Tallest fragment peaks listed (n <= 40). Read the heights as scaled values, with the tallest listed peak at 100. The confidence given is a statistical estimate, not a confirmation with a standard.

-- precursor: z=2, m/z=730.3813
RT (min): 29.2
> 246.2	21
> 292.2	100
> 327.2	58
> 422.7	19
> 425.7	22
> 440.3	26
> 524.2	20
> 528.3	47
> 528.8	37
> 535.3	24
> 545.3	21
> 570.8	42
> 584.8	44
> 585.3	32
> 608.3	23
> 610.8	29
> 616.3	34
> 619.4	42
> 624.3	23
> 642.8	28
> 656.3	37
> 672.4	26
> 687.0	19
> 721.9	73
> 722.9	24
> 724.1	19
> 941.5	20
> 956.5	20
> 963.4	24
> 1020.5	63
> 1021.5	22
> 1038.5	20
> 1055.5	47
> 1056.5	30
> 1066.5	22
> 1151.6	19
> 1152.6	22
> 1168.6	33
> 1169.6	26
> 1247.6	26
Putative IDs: {"VLNLGKDSNNLC[Carbamidomethyl]L": 0.99}
PTMs: carbamidomethylation on C12
Intensity explained: 53%
Cleavages seen: 7 of 12
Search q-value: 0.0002
Source protein: Galectin-1 (LGALS1, P09382)
Residues: 32-44
Organism: Homo sapiens
Measured neutral mass: 1458.748 Da
Residues whose order the peaks leave open: V1-L2, K6-N9, C12-L13
Fragment matches:
y2+ 292.2
b3+ 327.2
b4+ 440.3
b10++ 528.3
b11++ 584.8
b6-NH3+ 608.3
y5-NH3+ 616.3
y11++ 624.3
b9+ 941.5
y8+ 963.4
y9+ 1020.5
y9+ iso1 1021.5
b10-NH3+ 1038.5
b10+ 1055.5
b10+ iso1 1056.5
b11-NH3+ 1151.6
b11+ 1168.6
b11+ iso1 1169.6
y11+ 1247.6

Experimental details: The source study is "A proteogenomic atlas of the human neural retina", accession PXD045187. Species sampled: Homo sapiens. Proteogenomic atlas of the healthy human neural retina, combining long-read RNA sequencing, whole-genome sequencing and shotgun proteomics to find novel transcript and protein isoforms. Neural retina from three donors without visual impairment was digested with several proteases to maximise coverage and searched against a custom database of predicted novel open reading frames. Experimental condition: material: neural retina; clinical group: healthy (no visual impairment). enzyme=chymotrypsin. Spectrometer: timsTOF Pro 2. The fragment scans are low resolution (about ±0.5 m/z).